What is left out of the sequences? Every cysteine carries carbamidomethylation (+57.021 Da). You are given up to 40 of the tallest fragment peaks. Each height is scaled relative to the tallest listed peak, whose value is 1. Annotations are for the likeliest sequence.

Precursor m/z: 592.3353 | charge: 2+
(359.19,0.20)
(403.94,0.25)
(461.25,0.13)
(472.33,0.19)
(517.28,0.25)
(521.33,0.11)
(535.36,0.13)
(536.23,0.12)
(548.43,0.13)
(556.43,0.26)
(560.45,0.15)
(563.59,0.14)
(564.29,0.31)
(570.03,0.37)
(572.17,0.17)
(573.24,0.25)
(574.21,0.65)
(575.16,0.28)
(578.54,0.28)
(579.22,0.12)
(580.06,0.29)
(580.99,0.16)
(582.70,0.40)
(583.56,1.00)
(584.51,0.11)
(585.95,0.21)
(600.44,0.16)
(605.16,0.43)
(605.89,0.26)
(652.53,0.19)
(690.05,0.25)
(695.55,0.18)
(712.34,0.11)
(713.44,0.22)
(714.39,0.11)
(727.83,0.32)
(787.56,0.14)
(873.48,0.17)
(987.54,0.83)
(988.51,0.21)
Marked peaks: y3 at 359.19, y4 at 472.33, y5 at 600.44, y6 at 713.44, y7 at 873.48, y8 at 987.54, b6 at 712.34, prec-H2O++ at 583.56, y6 iso1 at 714.39, y8 iso1 at 988.51
Leading candidate: PVNCLQIALR [confident, 99%]
Mods: only the fixed ones | Chemical formula: C51H90N16O14S | Calculated monoisotopic mass: 1182.6543 Da | Mass error: +1.5 ppm | Bonds covered: 6 of 9 | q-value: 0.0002 | Peptide ends: one end was not made by the enzyme | Order not shown by the fragments: P1-V2, A8-R10

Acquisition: The sample: run type: standard; material: synthetic tryptic peptide pool. Acquisition details: instrument Orbitrap Fusion ETD, fragmentation CID. The fragment scans are low resolution (about ±0.5 m/z). The sample consists of synthetic peptides.